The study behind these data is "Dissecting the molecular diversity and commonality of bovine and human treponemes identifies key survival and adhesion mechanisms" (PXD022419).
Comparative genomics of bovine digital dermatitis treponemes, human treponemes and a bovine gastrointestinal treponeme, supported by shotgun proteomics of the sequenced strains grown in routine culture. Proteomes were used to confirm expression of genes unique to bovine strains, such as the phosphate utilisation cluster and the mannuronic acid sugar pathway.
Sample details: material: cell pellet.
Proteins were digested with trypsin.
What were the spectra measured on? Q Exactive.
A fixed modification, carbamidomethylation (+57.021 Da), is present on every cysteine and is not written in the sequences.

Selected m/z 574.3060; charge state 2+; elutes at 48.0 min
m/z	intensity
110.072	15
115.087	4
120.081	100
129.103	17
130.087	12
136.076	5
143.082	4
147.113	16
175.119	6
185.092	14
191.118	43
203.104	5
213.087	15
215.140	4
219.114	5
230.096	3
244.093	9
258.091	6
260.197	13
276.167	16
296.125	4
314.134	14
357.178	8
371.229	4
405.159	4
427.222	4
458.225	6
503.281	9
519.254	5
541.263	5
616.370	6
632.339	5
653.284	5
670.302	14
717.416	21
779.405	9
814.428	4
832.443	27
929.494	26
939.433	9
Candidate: AFPDTLNEIK, probability 99%
Modifications: none
Molecular formula: C52H82N12O17
Mass error: +4.7 ppm
Share of listed intensity explained: 80%
Backbone bonds with an ion: 7 of 9
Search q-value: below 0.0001
Source protein: Uncharacterized protein (HMPREF9195_01624, A0AA87NLG9)
Ion assignments: 120.08: Imm-F, 129.10: y1-H2O, 130.09: y1-NH3, 147.11: y1, 185.09: int PD-CO, 191.12: a2, 213.09: int PD, 215.14: int TL, 219.11: b2, 244.09: int NE, 260.20: y2, 296.13: int PDT-H2O, 314.13: int PDT, 357.18: int LNE, 371.23: y3-H2O, 427.22: int PDTL, 458.23: int TLNE, 503.28: y4, 541.26: int PDTLN, 616.37: y5, 670.30: int PDTLNE, 717.42: y6, 814.43: y7-H2O, 832.44: y7, 929.49: y8